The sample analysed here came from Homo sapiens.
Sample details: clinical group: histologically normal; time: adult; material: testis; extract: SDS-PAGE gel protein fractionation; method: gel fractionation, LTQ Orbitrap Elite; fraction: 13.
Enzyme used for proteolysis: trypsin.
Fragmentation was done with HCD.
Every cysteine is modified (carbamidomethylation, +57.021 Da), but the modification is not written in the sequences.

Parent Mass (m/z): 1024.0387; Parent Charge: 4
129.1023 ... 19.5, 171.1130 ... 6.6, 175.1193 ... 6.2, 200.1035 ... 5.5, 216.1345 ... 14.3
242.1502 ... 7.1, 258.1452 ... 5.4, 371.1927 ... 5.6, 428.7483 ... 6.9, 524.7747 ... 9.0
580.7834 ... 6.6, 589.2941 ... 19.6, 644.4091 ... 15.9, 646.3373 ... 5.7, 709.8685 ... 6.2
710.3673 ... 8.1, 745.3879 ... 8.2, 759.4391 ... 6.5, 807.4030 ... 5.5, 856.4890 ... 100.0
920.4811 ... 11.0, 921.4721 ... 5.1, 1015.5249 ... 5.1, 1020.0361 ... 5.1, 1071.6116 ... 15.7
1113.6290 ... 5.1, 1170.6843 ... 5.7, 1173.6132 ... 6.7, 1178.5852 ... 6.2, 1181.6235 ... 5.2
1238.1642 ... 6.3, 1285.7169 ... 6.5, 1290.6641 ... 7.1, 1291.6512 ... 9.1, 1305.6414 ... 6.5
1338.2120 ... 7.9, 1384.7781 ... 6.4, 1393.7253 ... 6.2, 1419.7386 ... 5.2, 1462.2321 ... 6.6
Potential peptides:
* [+42.0106]-KLHEEEIQELQAQIQEQHVQIDVDVSKPDLTAALR	secure
Modifications: acetylation on the N-terminus
Formula: C177H290N50O61
Calculated monoisotopic mass: 4092.1128 Da
Precursor mass error: +3.2 ppm
Explained intensity: 70%
Source protein: Vimentin (VIM, P08670)
Location: 236-270
Taxon: Homo sapiens
Measured neutral mass: 4092.126 Da
Assigned peaks: 175.1193 y1, 644.4091 y6, 759.4391 y7, 856.4890 y8, 428.7483 y8^2+, 1071.6116 y10, 1170.6843 y11, 1285.7169 y12, 1384.7781 y13, 745.3879 y20^3+, 1181.6235 y21^2+, 1238.1642 y22^2+, 1015.5249 y27^3+, 171.1130 b1, 921.4721 b7, 1178.5852 b9, 1291.6512 b10, 646.3373 b10^2+, 1419.7386 b11, 710.3673 b11^2+, 1462.2321 b24^2+, 580.7834 b9-H2O^2+, 200.1035 internal QA, 216.1345 internal SK, 242.1502 internal IQ, 371.1927 internal EIQ